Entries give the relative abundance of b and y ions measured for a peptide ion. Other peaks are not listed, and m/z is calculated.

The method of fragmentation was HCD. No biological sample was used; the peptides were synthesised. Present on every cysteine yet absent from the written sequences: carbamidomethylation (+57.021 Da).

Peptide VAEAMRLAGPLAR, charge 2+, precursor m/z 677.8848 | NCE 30
171.113|0.25 b2
175.119|0.77 y1
300.155|0.14 b3
456.293|0.05 y4
498.768|0.08 b10^2
513.314|0.38 y5
528.311|1.00 y10^2
555.310|0.04 b11^2
584.352|0.37 y6
592.832|0.05 y11^2
658.334|0.18 b6
697.436|0.41 y7
771.418|0.05 b7
842.455|0.18 b8
899.477|0.26 b9
1109.614|0.16 b11
1180.651|0.51 b12

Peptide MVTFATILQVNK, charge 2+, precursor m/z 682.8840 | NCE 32
147.113|0.31 y1
231.116|0.81 b2
261.156|0.37 y2
332.164|0.47 b3
360.224|0.46 y3
488.283|0.14 y4
601.367|0.64 y5
714.451|0.34 y6
815.499|0.60 y7
886.536|0.99 y8
1033.604|0.52 y9
1134.652|1.00 y10

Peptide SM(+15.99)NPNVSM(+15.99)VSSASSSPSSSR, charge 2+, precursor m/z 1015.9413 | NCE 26
235.075|0.09 b2
349.118|0.15 b3
349.183|0.10 y3
533.268|0.58 y5
620.300|0.14 y6
659.282|0.47 b6
707.332|0.11 y7
794.364|0.37 y8
841.886|1.00 y17^2
865.401|0.14 y9
893.349|0.15 b8
898.908|0.38 y18^2
952.433|0.12 y10
1039.465|0.68 y11
1138.533|0.17 y12
1372.601|0.93 y14

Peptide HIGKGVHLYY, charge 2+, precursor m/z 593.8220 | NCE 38
182.081|0.51 y1
251.150|1.00 b2
308.172|0.04 b3
345.145|0.18 y2
365.211|0.31 b7^2
421.753|0.21 b8^2
436.267|0.05 b4
493.288|0.06 b5
503.285|0.06 b9^2
592.357|0.73 b6
595.287|0.12 y4
729.415|0.15 b7
842.500|0.04 b8
936.494|0.14 y8
1049.578|0.05 y9

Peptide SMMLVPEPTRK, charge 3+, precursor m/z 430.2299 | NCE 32
147.113|0.07 y1
219.080|0.25 b2
251.161|0.07 y4^2
303.214|0.07 y2
315.682|0.01 y5^2
350.120|0.13 b3
364.208|0.47 y6^2
404.262|0.04 y3
413.743|0.06 y7^2
463.204|0.04 b4
501.314|0.80 y4
562.273|0.02 b5
630.357|0.11 y5
727.410|1.00 y6
826.478|0.09 y7
939.562|0.02 y8

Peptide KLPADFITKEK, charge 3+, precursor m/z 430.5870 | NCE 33
147.113|0.37 y1
242.186|0.13 b2
253.153|0.04 y4^2
276.155|0.30 y2
383.229|0.04 y6^2
404.250|0.22 y3
410.276|0.04 b4
476.261|0.06 y8^2
505.298|1.00 y4
524.787|0.46 y9^2
525.303|0.49 b5
581.329|0.03 y10^2
618.382|0.32 y5
672.372|0.12 b6
765.451|0.16 y6
880.477|0.33 y7
951.515|0.31 y8
1048.567|0.03 y9

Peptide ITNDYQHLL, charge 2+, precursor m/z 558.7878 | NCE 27
132.102|0.06 y1
215.139|0.50 b2
245.186|0.05 y2
329.182|0.01 b3
382.245|0.29 y3
436.698|0.08 b7^2
444.209|0.06 b4
451.722|0.03 y7^2
502.246|0.15 y8^2
510.303|0.13 y4
673.367|0.20 y5
735.331|0.02 b6
788.394|0.27 y6
872.390|0.24 b7
902.437|1.00 y7
985.474|0.12 b8
1003.484|0.79 y8

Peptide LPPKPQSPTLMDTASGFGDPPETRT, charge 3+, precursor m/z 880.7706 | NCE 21
211.144|0.06 b2
276.167|0.03 y2
350.685|0.35 y6^2
377.214|0.07 y3
473.771|0.02 b9^2
510.243|0.02 y9^2
530.313|0.02 b10^2
538.754|0.01 y10^2
582.270|0.06 y11^2
595.834|0.02 b11^2
603.310|0.06 y5
653.347|0.05 b12^2
668.312|0.02 y13^2
700.362|1.00 y6
703.871|0.09 b13^2
739.390|0.17 b14^2
748.435|0.03 b7
782.906|0.12 b15^2
791.346|0.02 y15^2
811.416|0.11 b16^2
815.389|0.12 y7
872.411|0.33 y8
884.951|0.15 b17^2
913.461|0.08 b18^2
970.975|0.65 b19^2
1019.479|0.15 y9
1019.501|0.15 b20^2
1059.620|0.02 b10
1076.501|0.17 y10
1103.010|0.02 y21^2
1132.549|0.04 b22^2
1163.533|0.23 y11
1190.660|0.02 b11
1215.584|0.06 y23^2
1234.570|0.06 y12
1305.687|0.02 b12
1335.618|0.03 y13
1406.735|0.01 b13
1450.645|0.03 y14
1477.772|0.03 b14
1621.825|0.01 b16
1940.942|0.04 b19

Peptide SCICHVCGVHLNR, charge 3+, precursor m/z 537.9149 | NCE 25
175.119|0.06 y1
248.070|0.43 b2
270.156|0.12 y4^2
289.162|0.03 y2
348.201|0.04 y6^2
361.154|0.07 b3
402.246|0.10 y3
428.216|0.09 y7^2
459.175|0.01 b7^2
477.751|0.08 y8^2
487.686|0.03 b8^2
521.185|0.02 b4
539.305|0.19 y4
546.280|0.35 y9^2
605.749|0.09 b10^2
626.295|0.76 y10^2
638.373|0.01 y5
658.244|0.04 b5
662.291|0.01 b11^2
682.837|1.00 y11^2
695.395|0.05 y6
719.313|0.01 b12^2
757.312|0.03 b6
762.853|0.06 y12^2
855.425|0.07 y7
917.343|0.01 b7
954.494|0.03 y8
974.364|0.03 b8
1073.432|0.06 b9
1091.553|0.01 y9

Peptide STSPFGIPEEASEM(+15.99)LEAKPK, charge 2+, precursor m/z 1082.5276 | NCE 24
244.166|0.11 y2
372.261|0.03 y3
443.298|0.03 y4
577.262|0.06 b6
690.346|0.44 b7
737.858|0.10 y13^2
794.400|0.02 y14^2
822.911|0.08 y15^2
916.441|0.02 b9
944.972|0.30 y17^2
988.488|0.14 y18^2
1045.484|0.03 b10
1048.534|0.04 y9
1119.571|0.05 y10
1248.614|0.02 y11
1474.709|1.00 y13
1587.793|0.02 y14
1644.815|0.02 y15